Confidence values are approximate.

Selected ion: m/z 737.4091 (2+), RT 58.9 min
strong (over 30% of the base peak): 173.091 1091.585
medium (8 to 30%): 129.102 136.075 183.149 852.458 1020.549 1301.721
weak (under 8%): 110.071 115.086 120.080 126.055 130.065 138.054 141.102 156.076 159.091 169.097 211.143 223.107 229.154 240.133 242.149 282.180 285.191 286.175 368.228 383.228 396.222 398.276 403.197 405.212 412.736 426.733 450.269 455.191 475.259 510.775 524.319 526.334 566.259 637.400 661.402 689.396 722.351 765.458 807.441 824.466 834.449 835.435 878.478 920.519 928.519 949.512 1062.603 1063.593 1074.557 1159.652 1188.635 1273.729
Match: KGVIQYYPAAPLPG [0.99]
Mods: none
Elemental formula: C71H108N16O18
Calculated mass: 1472.8028 Da
Error: +0.6 ppm
Intensity explained: 84%
Bonds covered: 10 of 13
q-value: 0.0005
Organism: Homo sapiens
Precursor neutral mass: 1472.804 Da
Order not shown by the fragments: K1-V3, P13-G14
Explained peaks:
immonium Y: 136.075
b2-NH3: 169.097
y2: 173.091
int(PL-CO): 183.149
int(PL): 211.143
int(PAA): 240.133
int(IQ): 242.149
int(APL): 282.180
b3: 285.191
y3: 286.175
y4: 383.228
b4: 398.276
int(YPAA): 403.197
int(IQY): 405.212
b7++: 426.733
int(PAAPL): 450.269
int(QYY): 455.191
b8++: 475.259
b9++: 510.775
b5: 526.334
a6: 661.402
b6: 689.396
a7: 824.466
b7-H2O: 834.449
b7-NH3: 835.435
b7: 852.458
b8: 949.512
b9: 1020.549
a10: 1063.593
b10-NH3: 1074.557
b10: 1091.585
b11: 1188.635
a12: 1273.729
b12: 1301.721

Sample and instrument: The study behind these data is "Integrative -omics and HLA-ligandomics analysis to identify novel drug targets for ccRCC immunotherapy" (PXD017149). The sample was prepared from Homo sapiens. Digestion enzyme: none used. Measured on LTQ Orbitrap (HCD).